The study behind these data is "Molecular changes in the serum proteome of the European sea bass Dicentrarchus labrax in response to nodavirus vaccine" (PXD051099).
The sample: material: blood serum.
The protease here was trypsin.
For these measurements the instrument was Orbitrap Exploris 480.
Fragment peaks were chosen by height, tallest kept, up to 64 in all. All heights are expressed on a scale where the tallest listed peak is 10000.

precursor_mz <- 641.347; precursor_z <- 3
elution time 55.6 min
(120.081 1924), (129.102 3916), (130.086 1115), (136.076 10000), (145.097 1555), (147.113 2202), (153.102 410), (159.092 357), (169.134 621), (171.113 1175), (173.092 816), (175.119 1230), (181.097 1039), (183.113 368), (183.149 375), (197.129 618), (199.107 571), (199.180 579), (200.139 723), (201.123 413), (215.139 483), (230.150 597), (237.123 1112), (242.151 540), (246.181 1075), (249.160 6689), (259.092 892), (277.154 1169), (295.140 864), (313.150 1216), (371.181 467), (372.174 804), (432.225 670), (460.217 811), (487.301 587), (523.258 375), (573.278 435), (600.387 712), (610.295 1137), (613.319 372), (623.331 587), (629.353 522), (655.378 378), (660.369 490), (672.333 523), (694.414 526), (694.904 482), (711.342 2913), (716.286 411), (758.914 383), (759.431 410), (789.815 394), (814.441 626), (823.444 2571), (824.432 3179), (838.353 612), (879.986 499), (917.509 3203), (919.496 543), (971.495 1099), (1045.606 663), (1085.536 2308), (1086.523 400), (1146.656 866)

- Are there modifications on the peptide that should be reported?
  No modifications to list.

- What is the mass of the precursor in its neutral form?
  By the relation M = (m/z − 1.00728) × 3, M is 1921.019 Da.

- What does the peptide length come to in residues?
  16 residues long.

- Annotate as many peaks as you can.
  147.11 -> y(1); 246.18 -> y(2); 917.51 -> y(8); 1045.61 -> y(9); 1146.66 -> y(10); 758.91 -> y(13)(2+); 823.44 -> y(14)(2+); 879.99 -> y(15)(2+); 277.15 -> b(2); 129.10 -> y(1)-H2O; 130.09 -> y(1)-NH3; 629.35 -> y(11)-NH3(2+); 814.44 -> y(14)-H2O(2+); 249.16 -> a(2); 171.11 -> internal AV; 230.15 -> internal TK; 242.15 -> internal LQ; 259.09 -> internal EE; 372.17 -> internal IEE; 672.33 -> internal PEFQAV; 120.08 -> imm(F); 136.08 -> imm(Y)

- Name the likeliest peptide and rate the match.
  1. YIEELQTKPEFQAVVK: firm

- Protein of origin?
  Apolipoprotein A-II (apoa2, A0A8P4KSP4), residues 74 to 89.

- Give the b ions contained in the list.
  b2.

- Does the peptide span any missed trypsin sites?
  Zero missed sites.